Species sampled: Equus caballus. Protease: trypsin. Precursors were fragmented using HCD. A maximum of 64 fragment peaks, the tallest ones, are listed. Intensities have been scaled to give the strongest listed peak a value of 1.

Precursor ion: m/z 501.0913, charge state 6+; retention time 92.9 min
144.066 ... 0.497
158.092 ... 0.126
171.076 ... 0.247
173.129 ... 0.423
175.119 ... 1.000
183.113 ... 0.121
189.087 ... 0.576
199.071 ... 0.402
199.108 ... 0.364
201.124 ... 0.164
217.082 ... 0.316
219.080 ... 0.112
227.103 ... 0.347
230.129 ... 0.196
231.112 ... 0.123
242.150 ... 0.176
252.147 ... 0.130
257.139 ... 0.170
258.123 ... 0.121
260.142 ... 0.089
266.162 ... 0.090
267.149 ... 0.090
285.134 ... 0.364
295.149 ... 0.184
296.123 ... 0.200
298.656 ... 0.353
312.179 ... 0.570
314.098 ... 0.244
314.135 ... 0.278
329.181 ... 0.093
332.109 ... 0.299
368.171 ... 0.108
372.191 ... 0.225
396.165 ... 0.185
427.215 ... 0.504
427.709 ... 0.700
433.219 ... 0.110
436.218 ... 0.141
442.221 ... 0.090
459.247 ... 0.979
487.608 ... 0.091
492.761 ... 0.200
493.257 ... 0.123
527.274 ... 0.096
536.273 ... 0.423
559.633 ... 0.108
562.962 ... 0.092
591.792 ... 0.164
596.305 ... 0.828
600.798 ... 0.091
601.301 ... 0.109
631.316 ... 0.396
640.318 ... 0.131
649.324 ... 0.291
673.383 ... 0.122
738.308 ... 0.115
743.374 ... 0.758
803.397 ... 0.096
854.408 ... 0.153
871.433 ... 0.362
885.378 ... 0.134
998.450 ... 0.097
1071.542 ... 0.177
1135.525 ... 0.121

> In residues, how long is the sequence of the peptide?
Its length is 24 residues.

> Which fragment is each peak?
158.092 = y_1-NH3 | 173.129 = internal-VT-CO | 175.119 = y_1 | 183.113 = internal-VT-H2O | 189.087 = a_2 | 199.071 = b_2-H2O | 199.108 = internal-TP | 201.124 = internal-VT | 217.082 = b_2 | 227.103 = internal-PE | 230.129 = y_3²⁺ | 242.150 = internal-IQ | 257.139 = internal-FH-CO | 260.142 = internal-MK | 266.162 = internal-HK | 285.134 = internal-FH | 295.149 = y_2-NH3 | 296.123 = b_5²⁺ | 298.656 = y_4²⁺ | 312.179 = y_2 | 314.098 = b_3-H2O | 314.135 = internal-PES | 329.181 = internal-QVT | 332.109 = b_3 | 372.191 = y_5²⁺ | 427.709 = y_6-NH3²⁺ | 433.219 = y_10³⁺ | 436.218 = y_6²⁺ | 442.221 = y_3-NH3 | 459.247 = y_3 | 492.761 = y_7²⁺ | 527.274 = y_8-H2O²⁺ | 536.273 = y_8²⁺ | 591.792 = y_9-H2O²⁺ | 596.305 = y_4 | 600.798 = y_9²⁺ | 601.301 = y_9²⁺ 13C | 640.318 = y_10-H2O²⁺ | 649.324 = y_10²⁺ | 738.308 = b_6 | 743.374 = y_5 | 854.408 = y_6-NH3 | 871.433 = y_6 | 885.378 = b_7 | 1071.542 = y_8 | 1135.525 = b_9

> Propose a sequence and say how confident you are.
DTDMKFFIHKIQVTPESLQFHFHR
Est. probability: 99%
Next best: -